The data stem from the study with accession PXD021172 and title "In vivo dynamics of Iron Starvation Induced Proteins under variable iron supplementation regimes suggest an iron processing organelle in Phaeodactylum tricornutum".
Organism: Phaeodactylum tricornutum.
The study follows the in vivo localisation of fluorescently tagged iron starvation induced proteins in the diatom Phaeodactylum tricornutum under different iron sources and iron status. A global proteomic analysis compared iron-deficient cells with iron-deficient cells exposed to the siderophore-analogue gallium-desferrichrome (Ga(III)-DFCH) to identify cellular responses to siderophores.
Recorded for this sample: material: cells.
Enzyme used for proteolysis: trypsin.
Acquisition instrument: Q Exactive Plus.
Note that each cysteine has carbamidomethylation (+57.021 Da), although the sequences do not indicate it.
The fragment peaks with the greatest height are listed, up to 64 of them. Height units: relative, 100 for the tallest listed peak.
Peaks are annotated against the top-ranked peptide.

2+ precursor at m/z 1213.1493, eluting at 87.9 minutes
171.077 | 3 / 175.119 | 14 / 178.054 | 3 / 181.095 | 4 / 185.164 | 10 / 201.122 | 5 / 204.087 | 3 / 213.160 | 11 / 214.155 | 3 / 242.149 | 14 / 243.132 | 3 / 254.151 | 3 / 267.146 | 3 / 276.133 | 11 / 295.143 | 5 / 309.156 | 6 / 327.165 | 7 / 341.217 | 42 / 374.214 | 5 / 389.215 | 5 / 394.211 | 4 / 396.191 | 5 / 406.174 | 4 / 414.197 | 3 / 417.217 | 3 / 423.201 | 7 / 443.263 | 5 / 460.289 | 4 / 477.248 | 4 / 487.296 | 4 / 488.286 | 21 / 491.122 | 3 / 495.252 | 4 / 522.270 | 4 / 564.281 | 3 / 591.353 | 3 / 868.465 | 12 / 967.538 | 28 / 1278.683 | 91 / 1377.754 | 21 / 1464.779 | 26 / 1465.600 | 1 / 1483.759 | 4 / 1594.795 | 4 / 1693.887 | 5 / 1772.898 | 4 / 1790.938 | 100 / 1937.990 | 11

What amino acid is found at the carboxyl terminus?
The residue is arginine (R).

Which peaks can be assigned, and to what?
175.119 -> y1+ | 185.164 -> a2+ | 213.160 -> b2+ | 214.155 -> internal IQ-CO | 242.149 -> internal IQ | 267.146 -> internal FF-CO | 276.133 -> internal QF | 295.143 -> internal FF | 309.156 -> internal PTQ-H2O | 327.165 -> internal PTQ | 341.217 -> b3+ | 374.214 -> y3+ | 389.215 -> internal IQF | 414.197 -> internal PTQS | 423.201 -> internal QFF | 460.289 -> a4+ | 487.296 -> y4+ | 488.286 -> b4+ | 868.465 -> y7+ | 967.538 -> y8+ | 1278.683 -> y11+ | 1377.754 -> y12+ | 1464.779 -> y13+ | 1693.887 -> y15+ | 1790.938 -> y16+

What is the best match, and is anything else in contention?
VIQFFPTQSVPVDVYAFIQAR
Estimated probability: 99%

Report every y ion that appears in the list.
y1, y3, y4, y7, y8, y11, y12, y13, y15 and y16.

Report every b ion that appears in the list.
b2, b3 and b4.

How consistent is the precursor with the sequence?
m/z calculated: 1213.1494. Resulting error: 0.0 ppm.

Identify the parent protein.
Immune mapped protein 2 N-terminal domain-containing protein (PHATRDRAFT_49140, B7G9M0), residues 111 to 131.